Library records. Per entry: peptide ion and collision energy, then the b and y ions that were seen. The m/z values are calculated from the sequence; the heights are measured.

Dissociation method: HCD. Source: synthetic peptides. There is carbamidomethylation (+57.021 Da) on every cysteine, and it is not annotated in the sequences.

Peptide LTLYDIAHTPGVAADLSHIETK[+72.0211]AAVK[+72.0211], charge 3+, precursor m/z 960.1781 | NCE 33
110.071	39	y1²⁺
215.139	40	b2
328.223	14	b3
563.301	4	b10²⁺
570.817	37	y9²⁺
591.811	7	b11²⁺
606.313	25	b5
614.333	18	y10²⁺
641.346	4	b12²⁺
670.875	15	y11²⁺
719.397	9	b6
728.388	12	y12²⁺
763.907	10	y13²⁺
769.896	8	b15²⁺
790.435	11	b7
799.425	9	y14²⁺
877.470	9	y16²⁺
890.483	71	y7
925.997	100	y17²⁺
927.493	27	b8
938.484	12	b18²⁺
976.520	32	y18²⁺
995.026	6	b19²⁺
1003.567	58	y8
1028.541	60	b9
1045.050	23	y19²⁺
1080.568	23	y20²⁺
1140.626	25	y9
1182.615	7	b11
1194.624	14	y22²⁺
1227.658	35	y10
1276.156	10	y23²⁺
1281.684	36	b12
1332.698	6	y24²⁺
1340.742	16	y11
1352.721	8	b13
1455.769	9	y12
1526.806	12	y13
1538.785	20	b15
1597.843	16	y14
1651.869	6	b16
1738.901	11	b17
1850.986	29	y17

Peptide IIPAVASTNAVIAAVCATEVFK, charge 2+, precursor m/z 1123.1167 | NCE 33
147.113	8	y1
227.175	22	b2
294.181	26	y2
324.228	6	b3
393.250	17	y3
395.265	10	b4
494.334	11	b5
522.292	16	y4
565.371	9	b6
623.340	21	y5
694.377	21	y6
753.451	2	b8
854.408	59	y7
867.493	3	b9
938.531	11	b10
953.476	36	y8
1010.033	8	y20²⁺
1024.513	56	y9
1037.599	5	b11
1066.575	7	y21²⁺
1095.550	89	y10
1208.634	100	y11
1307.703	48	y12
1378.740	31	y13
1492.783	35	y14
1593.830	23	y15
1680.863	37	y16
1751.900	30	y17
1850.968	4	y18
1922.005	3	y19

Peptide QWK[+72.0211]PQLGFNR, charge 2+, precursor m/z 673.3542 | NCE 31
175.119	64	y1
289.162	5	y2
315.145	10	b2
370.690	1	b5²⁺
416.227	11	y7²⁺
436.230	4	y3
493.252	15	y4
515.261	14	b3
529.277	1	b8²⁺
606.336	10	y5
612.314	1	b4
734.394	3	y6
831.447	100	y7
910.478	1	b7
1031.563	18	y8
1217.643	2	y9

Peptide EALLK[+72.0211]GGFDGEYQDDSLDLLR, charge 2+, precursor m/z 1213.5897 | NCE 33
175.119	42	y1
201.087	88	b2
288.203	14	y2
314.171	100	b3
401.287	73	y3
427.255	13	b4
516.314	20	y4
716.430	58	y6
831.457	37	y7
946.484	23	y8
1074.543	20	y9
1237.606	31	y10
1423.670	33	y12
1538.697	16	y13
1799.808	21	y16

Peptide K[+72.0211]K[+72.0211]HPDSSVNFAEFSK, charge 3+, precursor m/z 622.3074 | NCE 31
147.113	22	y1
201.123	4	b2²⁺
234.145	43	y2
269.653	2	b3²⁺
291.150	1	y5²⁺
318.179	1	b4²⁺
364.684	9	y6²⁺
375.693	75	b5²⁺
381.213	56	y3
401.239	22	b2
419.209	38	b6²⁺
421.706	5	y7²⁺
462.725	36	b7²⁺
471.240	1	y8²⁺
510.256	40	y4
512.259	7	b8²⁺
538.298	81	b3
558.272	1	y10²⁺
569.280	20	b9²⁺
581.293	87	y5
635.351	1	b4
642.815	6	b10²⁺
664.312	6	y12²⁺
678.333	2	b11²⁺
728.361	57	y6
732.841	1	y13²⁺
742.854	1	b12²⁺
750.378	19	b5
832.899	1	y14²⁺
837.410	14	b6
842.404	100	y7
924.442	58	b7
941.473	15	y8
1023.511	19	b8
1028.505	4	y9
1115.537	7	y10
1137.553	17	b9
1230.564	7	y11
1284.622	1	b10
1327.616	1	y12
1355.659	1	b11
1484.702	1	b12

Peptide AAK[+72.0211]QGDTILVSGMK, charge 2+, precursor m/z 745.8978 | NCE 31
143.081	14	b2
147.113	18	y1
278.153	5	y2
335.175	15	y3
343.198	100	b3
422.207	74	y4
471.256	10	b4
482.263	3	y9²⁺
521.275	26	y5
528.278	5	b5
574.803	1	y11²⁺
578.814	1	b11²⁺
634.359	31	y6
643.305	1	b6
674.861	14	y12²⁺
710.379	6	y13²⁺
744.352	1	b7
747.443	13	y7
848.491	18	y8
857.436	1	b8
963.518	14	y9
1020.539	96	y10
1148.598	46	y11
1156.621	1	b11
1348.714	5	y12

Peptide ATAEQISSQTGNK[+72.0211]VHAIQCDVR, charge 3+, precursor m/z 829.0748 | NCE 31
173.092	28	b2
175.119	20	y1
244.129	13	b3
274.187	100	y2
373.172	34	b4
389.214	6	y3
501.230	28	b5
614.314	14	b6
694.836	1	b13²⁺
701.346	4	b7
706.359	1	y11²⁺
734.870	4	y12²⁺
788.378	2	b8
790.388	1	y6
812.900	1	b15²⁺
848.418	1	b16²⁺
849.423	1	y14²⁺
892.939	2	y15²⁺
968.990	1	b18²⁺
998.484	1	y8
1049.005	1	b19²⁺
1074.506	1	b11
1106.519	1	b20²⁺
1156.053	1	b21²⁺
1188.549	1	b12
1388.665	1	b13
1468.733	1	y12
1695.830	1	b16

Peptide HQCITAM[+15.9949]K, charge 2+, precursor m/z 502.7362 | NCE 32
147.113	49	y1
266.125	100	b2
294.148	52	y2
365.185	24	y3
466.233	45	y4
579.317	5	y5

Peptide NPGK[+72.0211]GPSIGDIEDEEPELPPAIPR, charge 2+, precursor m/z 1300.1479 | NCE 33
175.119	6	y1
212.103	9	b2
269.124	5	b3
272.172	23	y2
469.241	8	b4
526.262	8	b5
553.346	9	y5
650.398	100	y6
710.347	5	b7
763.482	8	y7
823.431	6	b8
892.525	5	y8
989.578	36	y9
1118.620	9	y10
1247.663	13	y11
1362.690	8	y12
1491.733	9	y13
1604.817	9	y14
1776.865	25	y16

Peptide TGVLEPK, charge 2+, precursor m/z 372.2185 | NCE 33
147.113	97	y1
159.076	37	b2
258.145	100	b3
371.229	5	b4
373.208	14	y3
500.271	4	b5

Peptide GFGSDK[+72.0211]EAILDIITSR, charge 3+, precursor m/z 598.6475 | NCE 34
175.119	14	y1
205.097	9	b2
238.645	1	y4²⁺
262.119	2	b3
262.151	11	y2
295.187	1	y5²⁺
349.151	2	b4
363.199	52	y3
397.172	4	b7²⁺
432.690	1	b8²⁺
464.178	3	b5
476.283	93	y4
589.367	59	y5
664.294	6	b6
704.394	100	y6
793.336	14	b7
817.478	60	y7
864.373	30	b8
930.562	10	y8
977.457	18	b9
1001.599	7	y9
1090.542	3	b10
1130.642	3	y10
1205.568	8	b11

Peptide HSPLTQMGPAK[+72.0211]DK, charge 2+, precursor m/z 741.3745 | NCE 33
147.113	10	y1
225.098	100	b2
262.140	12	y2
435.235	3	b4
462.256	12	y3
629.329	5	y11²⁺
630.346	16	y5
687.367	33	y6
818.408	20	y7
852.403	4	b8
946.466	7	y8
1020.493	3	b10
1047.514	22	y9
1160.598	7	y10
1257.651	70	y11
1344.683	11	y12

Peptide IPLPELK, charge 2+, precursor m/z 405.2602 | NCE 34
147.113	14	y1
211.144	27	b2
243.650	3	y4²⁺
260.197	46	y2
348.718	11	y6²⁺
389.239	3	y3
486.292	100	y4
599.376	17	y5
696.429	17	y6